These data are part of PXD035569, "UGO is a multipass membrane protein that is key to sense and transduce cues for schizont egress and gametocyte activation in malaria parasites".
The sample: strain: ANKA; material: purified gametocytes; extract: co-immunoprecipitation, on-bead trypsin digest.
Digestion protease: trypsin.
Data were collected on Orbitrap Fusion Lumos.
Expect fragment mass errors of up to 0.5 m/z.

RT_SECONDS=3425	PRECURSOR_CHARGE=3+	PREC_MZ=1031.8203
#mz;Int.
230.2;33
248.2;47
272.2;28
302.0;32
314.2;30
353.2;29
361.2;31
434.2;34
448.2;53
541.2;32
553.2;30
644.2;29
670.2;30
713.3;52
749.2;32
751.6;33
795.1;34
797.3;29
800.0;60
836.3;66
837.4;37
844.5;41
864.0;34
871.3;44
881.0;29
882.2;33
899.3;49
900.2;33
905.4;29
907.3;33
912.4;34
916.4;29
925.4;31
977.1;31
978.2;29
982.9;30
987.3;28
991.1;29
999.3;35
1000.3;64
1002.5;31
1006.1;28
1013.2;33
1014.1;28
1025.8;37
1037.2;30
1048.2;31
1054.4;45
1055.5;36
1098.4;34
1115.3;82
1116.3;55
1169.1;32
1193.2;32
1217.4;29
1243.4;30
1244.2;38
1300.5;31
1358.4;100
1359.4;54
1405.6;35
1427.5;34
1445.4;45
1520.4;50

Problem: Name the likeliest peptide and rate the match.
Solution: RDGVLD(+57.02)SVTDQDSKDSTYSMSSTLSLTK
Posterior probability: 85%
Competing matches: something else 15%

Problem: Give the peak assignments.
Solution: {"1358.4": "b12+", "1115.3": "b10+", "836.3": "y8+", "1000.3": "b9+", "800.0": "b7+", "1116.3": "b10+ M+1", "1359.4": "b12+ M+1", "448.2": "y4+", "713.3": "b6+", "1520.4": "y14+", "899.3": "b8+", "248.2": "y2+", "1445.4": "b13+", "1054.4": "y10+", "1025.8": "parent-H2O+++", "837.4": "y8+ M+1", "1055.5": "y10+ M+1", "1405.6": "y13+", "900.2": "b8+ M+1", "749.2": "y7+", "541.2": "b5+", "361.2": "y3+", "1243.4": "b11+", "1037.2": "y10-NH3+", "644.2": "y6-H2O+", "1217.4": "y11+", "272.2": "b2+ or y5-H2O++"}